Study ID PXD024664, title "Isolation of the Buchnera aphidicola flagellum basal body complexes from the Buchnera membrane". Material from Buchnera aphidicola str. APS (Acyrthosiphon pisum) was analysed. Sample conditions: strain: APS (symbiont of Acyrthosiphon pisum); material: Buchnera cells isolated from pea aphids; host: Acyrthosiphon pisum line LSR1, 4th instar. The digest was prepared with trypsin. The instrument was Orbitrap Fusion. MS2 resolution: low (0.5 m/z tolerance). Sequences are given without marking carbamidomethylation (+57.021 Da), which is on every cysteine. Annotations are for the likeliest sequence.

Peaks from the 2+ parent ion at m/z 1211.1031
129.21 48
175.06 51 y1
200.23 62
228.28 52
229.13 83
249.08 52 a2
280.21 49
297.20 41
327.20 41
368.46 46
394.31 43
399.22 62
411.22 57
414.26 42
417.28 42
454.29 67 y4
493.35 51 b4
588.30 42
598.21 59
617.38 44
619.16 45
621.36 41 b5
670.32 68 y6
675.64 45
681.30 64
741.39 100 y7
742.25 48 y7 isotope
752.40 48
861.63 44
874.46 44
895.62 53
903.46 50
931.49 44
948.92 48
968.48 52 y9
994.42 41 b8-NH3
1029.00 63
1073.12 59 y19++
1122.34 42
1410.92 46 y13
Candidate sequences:
* YIESQVYQSILENIASEHAAR 0.90
Modifications: none | Calculated mass: 2420.1972 Da | Precursor mass error: -2.3 ppm | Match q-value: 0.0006 | Precursor neutral mass: 2420.192 Da